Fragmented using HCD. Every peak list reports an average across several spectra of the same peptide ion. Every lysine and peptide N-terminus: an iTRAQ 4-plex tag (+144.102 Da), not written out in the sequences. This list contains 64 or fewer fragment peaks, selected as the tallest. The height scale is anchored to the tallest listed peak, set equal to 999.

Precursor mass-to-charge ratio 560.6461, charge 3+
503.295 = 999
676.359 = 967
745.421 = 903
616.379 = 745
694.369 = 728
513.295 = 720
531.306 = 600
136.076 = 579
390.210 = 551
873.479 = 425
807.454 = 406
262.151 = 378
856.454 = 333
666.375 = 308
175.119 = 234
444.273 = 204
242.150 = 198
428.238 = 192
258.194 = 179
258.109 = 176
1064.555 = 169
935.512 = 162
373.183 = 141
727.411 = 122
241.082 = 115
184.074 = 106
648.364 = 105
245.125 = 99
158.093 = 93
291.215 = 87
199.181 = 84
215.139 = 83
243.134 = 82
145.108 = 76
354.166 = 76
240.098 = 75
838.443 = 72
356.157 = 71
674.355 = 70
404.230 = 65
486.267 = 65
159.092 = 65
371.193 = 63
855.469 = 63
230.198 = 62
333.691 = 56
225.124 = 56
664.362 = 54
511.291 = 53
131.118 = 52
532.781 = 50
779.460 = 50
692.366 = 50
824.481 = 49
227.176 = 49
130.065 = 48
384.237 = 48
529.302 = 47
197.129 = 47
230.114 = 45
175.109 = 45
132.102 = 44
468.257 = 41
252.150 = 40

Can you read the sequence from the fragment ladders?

Neutral mass 1678.916 Da (precursor m/z 560.6461, 3+).

y series, C-terminal end first, starting from the mass of water plus a proton (19.018):
y1 175.119: +156.101 = R
y2 262.151: +87.032 = S
y3 390.210: +128.059 = Q
y4 503.295: +113.085 = L/I
y5 616.379: +113.084 = L/I
y6 745.421: +129.042 = E
y7 873.479: +128.058 = Q
Spacing between the final y ion and MH+: 806.44 = an unassigned stretch

The b-ion series, read from the N-terminus, with a start of 1.007 (one proton):
b1 258.194: +257.187 = L/I with the terminal +144.10
b2 444.273: +186.079 = W
b3 531.306: +87.033 = S
b4 694.369: +163.063 = Y
b5 807.454: +113.085 = L/I
b6 935.512: +128.058 = Q
b7 1064.555: +129.043 = E

So the match is LWSYLQELLQSR, and its mass works out to 1678.916 Da. The mass differences alone cannot distinguish L from I.

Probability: 99%
Explained peaks:
- y1+, 175.119
- y2+, 262.151
- y3+, 390.210
- y4+, 503.295
- y4++, 252.150
- y5+, 616.379
- y6+, 745.421
- y7+, 873.479
- b1+, 258.194
- b2+, 444.273
- b3+, 531.306
- b4+, 694.369
- b5+, 807.454
- b6+, 935.512
- b7+, 1064.555
- y1-NH3+, 158.093
- y2-NH3+, 245.125
- y3-NH3+, 373.183
- y4-NH3+, 486.267
- y6-H2O+, 727.411
- y7-H2O+, 855.469
- y7-NH3+, 856.454
- y7-H2O++, 428.238
- b3-H2O+, 513.295
- b4-H2O+, 676.359
- a1+, 230.198
- a4+, 666.375
- a5+, 779.460
- internal-LL-CO, 199.181
- internal-EL-CO, 215.139
- internal-EL-H2O, 225.124
- internal-LL, 227.176
- internal-QE-CO, 230.114
- internal-QE-H2O, 240.098
- internal-LQ, 242.150
- internal-EL, 243.134
- internal-QE, 258.109
- internal-LQE, 371.193
- immonium Y, 136.076
- immonium W, 159.092
- tag ion, 145.108